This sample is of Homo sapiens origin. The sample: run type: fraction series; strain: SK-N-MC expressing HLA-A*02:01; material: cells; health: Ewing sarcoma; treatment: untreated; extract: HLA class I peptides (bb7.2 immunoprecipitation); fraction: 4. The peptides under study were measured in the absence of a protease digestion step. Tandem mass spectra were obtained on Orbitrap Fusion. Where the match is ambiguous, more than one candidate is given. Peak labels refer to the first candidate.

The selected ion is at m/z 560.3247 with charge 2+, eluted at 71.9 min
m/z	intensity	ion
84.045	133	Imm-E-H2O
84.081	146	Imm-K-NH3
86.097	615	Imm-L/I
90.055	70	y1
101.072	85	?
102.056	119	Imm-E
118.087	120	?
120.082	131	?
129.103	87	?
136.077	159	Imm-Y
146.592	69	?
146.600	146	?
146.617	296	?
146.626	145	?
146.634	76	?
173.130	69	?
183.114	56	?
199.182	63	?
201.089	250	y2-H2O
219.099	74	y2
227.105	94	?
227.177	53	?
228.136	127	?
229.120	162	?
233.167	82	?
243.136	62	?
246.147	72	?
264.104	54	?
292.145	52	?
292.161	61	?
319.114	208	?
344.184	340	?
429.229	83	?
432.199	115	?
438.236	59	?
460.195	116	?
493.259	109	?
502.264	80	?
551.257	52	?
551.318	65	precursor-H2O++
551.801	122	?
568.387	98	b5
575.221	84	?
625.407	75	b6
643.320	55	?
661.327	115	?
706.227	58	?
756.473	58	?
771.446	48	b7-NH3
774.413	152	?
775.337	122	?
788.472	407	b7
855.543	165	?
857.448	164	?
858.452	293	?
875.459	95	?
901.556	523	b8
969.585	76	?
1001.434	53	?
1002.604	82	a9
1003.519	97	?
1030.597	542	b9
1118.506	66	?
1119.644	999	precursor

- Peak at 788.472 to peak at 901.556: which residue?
  That is a gap of 113.084, so it matches leucine or isoleucine (L/I) (residue mass 113.084).

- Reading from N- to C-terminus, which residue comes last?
  Alanine, written A.

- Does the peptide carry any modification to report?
  No, none.

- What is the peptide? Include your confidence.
  KLLNVGYLEA
How sure: 0.99

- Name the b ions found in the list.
  b5, b6, b7, b8 and b9.